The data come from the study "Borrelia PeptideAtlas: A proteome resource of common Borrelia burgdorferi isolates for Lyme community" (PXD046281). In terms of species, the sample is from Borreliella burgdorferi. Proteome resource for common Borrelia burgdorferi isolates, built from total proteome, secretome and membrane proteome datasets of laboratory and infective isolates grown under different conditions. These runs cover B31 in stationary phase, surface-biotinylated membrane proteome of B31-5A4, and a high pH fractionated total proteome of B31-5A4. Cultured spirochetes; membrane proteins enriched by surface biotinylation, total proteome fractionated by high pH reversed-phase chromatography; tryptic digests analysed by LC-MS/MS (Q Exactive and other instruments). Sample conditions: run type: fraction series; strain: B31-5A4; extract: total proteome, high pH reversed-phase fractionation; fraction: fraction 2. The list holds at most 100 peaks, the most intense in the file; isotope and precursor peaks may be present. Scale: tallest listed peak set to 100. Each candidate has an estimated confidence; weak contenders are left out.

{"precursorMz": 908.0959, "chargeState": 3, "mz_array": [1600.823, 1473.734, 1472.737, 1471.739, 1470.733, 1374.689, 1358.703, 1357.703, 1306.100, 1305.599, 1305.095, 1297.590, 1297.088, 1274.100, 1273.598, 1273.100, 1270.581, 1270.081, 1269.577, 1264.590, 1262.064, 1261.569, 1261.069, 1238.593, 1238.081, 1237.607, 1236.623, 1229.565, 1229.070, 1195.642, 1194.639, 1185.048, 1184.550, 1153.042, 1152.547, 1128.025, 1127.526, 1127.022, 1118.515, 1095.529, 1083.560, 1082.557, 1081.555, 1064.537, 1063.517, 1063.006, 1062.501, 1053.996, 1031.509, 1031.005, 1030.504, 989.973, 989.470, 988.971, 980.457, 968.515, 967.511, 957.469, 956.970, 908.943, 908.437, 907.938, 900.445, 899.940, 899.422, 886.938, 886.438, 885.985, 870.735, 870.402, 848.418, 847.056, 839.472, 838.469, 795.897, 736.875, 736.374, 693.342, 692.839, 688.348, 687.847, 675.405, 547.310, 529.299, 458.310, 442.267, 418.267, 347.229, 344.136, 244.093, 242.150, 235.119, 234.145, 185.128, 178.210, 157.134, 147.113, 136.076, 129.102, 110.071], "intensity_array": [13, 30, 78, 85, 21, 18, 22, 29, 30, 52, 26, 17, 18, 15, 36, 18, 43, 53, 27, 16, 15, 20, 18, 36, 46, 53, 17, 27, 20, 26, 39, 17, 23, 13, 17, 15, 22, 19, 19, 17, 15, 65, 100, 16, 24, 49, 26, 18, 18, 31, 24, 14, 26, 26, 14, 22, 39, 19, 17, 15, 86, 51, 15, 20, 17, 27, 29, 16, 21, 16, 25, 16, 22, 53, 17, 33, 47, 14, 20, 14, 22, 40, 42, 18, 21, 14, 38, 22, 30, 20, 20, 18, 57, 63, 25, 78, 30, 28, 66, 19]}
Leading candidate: IAGNNEFNM[+15.9949]DKDYINEYKEALSK (confidence 0.99)
Formula: C118H180N30O42S; Monoisotopic mass: 2721.2592 Da; Precursor mass error: +2.4 ppm; Backbone bonds with an ion: 18 of 22; Residues the ladder does not order: N8-D10, K11-D12
Peak assignments: 147.113 -> y1; 234.145 -> y2; 347.229 -> y3; 418.267 -> y4; 547.310 -> y5; 675.405 -> y6; 838.469 -> y7; 967.511 -> y8; 1081.555 -> y9; 1194.639 -> y10; 1357.703 -> y11; 1600.823 -> y13; 988.971 -> y16++; 1062.501 -> y17++; 1127.022 -> y18++; 1269.577 -> y21++; 1305.095 -> y22++; 870.402 -> y22+++; 185.128 -> b2; 242.150 -> b3; 129.102 -> y1-H2O; 529.299 -> y5-H2O; 956.970 -> y16-CH4SO++; 980.457 -> y16-NH3++; 1030.504 -> y17-CH4SO++; 1053.996 -> y17-NH3++; 1118.515 -> y18-NH3++; 1261.069 -> y21-NH3++; 1273.100 -> y22-CH4SO++; 157.134 -> a2; 244.093 -> internal NE; 442.267 -> internal KEAL; 136.076 -> imm Y; 839.472 -> y7 M+1; 870.735 -> y22+++ M+1; 957.469 -> y16-CH4SO++ M+1; 968.515 -> y8 M+1; 989.470 -> y16++ M+1; 989.973 -> y16++ M+2; 1031.005 -> y17-CH4SO++ M+1; 1031.509 -> y17-CH4SO++ M+2; 1063.006 -> y17++ M+1; 1063.517 -> y17++ M+2; 1082.557 -> y9 M+1; 1083.560 -> y9 M+2; 1127.526 -> y18++ M+1; 1128.025 -> y18++ M+2; 1195.642 -> y10 M+1; 1261.569 -> y21-NH3++ M+1; 1262.064 -> y21-NH3++ M+2; 1270.081 -> y21++ M+1; 1270.581 -> y21++ M+2; 1273.598 -> y22-CH4SO++ M+1; 1274.100 -> y22-CH4SO++ M+2; 1305.599 -> y22++ M+1; 1306.100 -> y22++ M+2; 1358.703 -> y11 M+1